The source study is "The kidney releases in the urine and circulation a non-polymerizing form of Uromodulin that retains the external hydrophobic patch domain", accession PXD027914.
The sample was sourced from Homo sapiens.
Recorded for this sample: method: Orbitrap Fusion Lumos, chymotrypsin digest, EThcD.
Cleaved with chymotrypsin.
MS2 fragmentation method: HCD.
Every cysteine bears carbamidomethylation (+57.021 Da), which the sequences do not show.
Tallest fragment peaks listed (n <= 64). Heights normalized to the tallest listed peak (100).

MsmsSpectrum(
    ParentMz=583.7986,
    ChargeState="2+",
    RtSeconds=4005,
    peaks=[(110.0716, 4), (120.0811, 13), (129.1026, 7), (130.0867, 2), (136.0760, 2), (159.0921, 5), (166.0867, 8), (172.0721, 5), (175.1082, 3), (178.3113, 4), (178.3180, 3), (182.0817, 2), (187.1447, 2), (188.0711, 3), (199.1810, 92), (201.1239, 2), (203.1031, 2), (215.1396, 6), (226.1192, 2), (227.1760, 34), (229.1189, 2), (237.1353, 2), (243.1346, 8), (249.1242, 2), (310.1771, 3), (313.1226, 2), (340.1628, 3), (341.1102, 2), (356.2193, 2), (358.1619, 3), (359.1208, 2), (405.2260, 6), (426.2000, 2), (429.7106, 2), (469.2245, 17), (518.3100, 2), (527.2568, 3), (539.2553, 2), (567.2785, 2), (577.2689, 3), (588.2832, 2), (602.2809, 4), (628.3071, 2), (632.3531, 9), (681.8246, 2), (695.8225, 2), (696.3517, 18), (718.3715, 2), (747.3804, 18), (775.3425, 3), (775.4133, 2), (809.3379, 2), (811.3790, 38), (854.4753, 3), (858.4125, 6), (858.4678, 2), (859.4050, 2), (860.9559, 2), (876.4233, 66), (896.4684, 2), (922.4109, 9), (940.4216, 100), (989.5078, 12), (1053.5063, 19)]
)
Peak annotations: 166.0867 y(1); 313.1226 y(2); 469.2245 y(3); 696.3517 y(5); 811.3790 y(6); 940.4216 y(7); 1053.5063 y(8); 527.2568 y(8)(2+); 227.1760 b(2); 356.2193 b(3); 854.4753 b(7); 249.1242 y(2)-CH4SO; 405.2260 y(3)-CH4SO; 518.3100 y(4)-CH4SO; 632.3531 y(5)-CH4SO; 340.1628 y(5)-NH3(2+); 747.3804 y(6)-CH4SO; 876.4233 y(7)-CH4SO; 922.4109 y(7)-H2O; 989.5078 y(8)-CH4SO; 567.2785 b(5)-H2O; 199.1810 a(2); 215.1396 internal LE-CO; 243.1346 internal LE; 341.1102 internal EDN-H2O; 358.1619 internal LED; 359.1208 internal EDN; 120.0811 imm. F
Candidates:
#1 LLEDNIRM[+15.9949]F (confidence 99%)
Mods: oxidation on M8 | Monoisotopic mass: 1165.5801 Da | Backbone bonds with an ion: 7 of 8 | Source protein: Ceruloplasmin (CP, P00450) | Species: Homo sapiens